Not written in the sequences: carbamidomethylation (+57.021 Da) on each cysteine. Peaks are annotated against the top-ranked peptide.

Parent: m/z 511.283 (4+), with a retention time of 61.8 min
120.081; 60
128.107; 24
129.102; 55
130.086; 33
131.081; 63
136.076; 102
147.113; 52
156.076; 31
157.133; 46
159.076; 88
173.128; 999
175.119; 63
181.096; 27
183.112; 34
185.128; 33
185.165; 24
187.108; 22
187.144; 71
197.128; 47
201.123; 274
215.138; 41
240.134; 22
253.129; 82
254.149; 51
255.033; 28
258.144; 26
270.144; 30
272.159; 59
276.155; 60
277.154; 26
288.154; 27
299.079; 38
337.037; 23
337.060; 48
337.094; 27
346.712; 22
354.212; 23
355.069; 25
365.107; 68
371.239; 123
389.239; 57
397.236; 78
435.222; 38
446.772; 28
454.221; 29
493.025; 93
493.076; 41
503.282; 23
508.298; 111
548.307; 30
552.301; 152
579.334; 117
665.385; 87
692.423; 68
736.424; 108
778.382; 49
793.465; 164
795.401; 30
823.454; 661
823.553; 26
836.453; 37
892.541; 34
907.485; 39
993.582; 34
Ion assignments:
- a2, 131.08
- b2, 159.08
- y1, 175.12
- b3-18, 254.15
- b3, 272.16
- y6^2+, 346.71
- y3-17, 354.21
- y3, 371.24
- y7^2+, 397.24
- y8^2+, 446.77
- y4, 508.30
- y5, 579.33
- y6, 692.42
- y7, 793.47
- y8, 892.54
- y9, 993.58
Peptide: ASLVQHNDALTVTLAHPVR
Confidence: very strong, 99%
Lower-ranked matches: none close
PTMs: none
Theoretical neutral mass: 2041.1069 Da
Bonds covered: 10 of 18
Source protein: Phosphatidylinositol 3-kinase regulatory subunit beta (PIK3R2, O00459)
Taxon: Homo sapiens
Precursor neutral mass: 2041.103 Da
Specificity: one end was not made by the enzyme

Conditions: Sample species: Homo sapiens. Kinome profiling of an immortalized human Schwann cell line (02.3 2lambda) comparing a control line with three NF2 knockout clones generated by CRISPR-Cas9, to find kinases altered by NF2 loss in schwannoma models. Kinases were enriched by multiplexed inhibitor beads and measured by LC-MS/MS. Cleavage enzyme: trypsin. Measured on Q Exactive HF (HCD).